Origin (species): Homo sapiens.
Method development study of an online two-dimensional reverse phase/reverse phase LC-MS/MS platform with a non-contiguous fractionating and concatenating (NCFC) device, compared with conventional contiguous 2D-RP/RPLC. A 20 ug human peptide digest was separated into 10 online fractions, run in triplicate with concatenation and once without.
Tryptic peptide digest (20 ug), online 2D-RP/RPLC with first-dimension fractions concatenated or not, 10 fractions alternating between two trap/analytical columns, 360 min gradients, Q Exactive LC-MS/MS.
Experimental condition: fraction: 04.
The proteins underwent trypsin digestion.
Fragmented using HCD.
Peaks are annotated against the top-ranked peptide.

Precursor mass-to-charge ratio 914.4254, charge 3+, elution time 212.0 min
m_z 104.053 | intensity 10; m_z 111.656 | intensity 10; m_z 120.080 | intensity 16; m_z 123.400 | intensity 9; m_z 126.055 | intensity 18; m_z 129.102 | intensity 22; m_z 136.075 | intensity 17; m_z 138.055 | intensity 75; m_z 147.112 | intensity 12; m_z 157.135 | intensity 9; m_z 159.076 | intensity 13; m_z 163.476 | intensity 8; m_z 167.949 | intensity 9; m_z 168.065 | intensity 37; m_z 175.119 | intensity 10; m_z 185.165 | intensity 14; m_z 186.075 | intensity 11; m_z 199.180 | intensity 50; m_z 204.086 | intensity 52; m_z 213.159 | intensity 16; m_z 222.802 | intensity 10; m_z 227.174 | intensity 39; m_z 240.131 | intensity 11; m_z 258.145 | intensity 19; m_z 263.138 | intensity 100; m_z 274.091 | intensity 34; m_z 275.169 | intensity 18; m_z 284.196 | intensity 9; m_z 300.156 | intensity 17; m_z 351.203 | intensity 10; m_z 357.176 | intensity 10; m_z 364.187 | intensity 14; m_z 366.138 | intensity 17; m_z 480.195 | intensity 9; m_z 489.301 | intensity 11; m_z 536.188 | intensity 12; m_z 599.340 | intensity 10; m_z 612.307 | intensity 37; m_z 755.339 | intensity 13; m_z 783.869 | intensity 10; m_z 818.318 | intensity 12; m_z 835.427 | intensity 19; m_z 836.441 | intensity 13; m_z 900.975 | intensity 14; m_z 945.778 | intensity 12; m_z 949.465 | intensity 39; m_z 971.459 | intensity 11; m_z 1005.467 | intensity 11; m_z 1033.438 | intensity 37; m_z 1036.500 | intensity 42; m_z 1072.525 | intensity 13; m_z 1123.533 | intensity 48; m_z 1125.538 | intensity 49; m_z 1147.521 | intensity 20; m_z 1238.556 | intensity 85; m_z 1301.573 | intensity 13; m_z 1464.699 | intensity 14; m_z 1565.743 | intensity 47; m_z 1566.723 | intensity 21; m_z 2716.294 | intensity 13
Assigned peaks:
147.112	y1+
275.169	y2+
489.301	y4+
835.427	y7+
949.465	y8+
1036.500	y9+
1123.533	y10+
1238.556	y11+
227.174	b2+
1033.438	b9+
129.102	y1-H2O+
258.145	y2-NH3+
599.340	y5-H2O+
199.180	a2+
357.176	internal LGDA
104.053	imm. M
120.080	imm. F
Putative IDs:
* LLEDGEDFNLGDALDSSNSMQTIQK selected as M+1 (0.90)
PTMs: none | Formula: C114H182N30O46S | Neutral mass: 2740.254 Da (M+1 peak)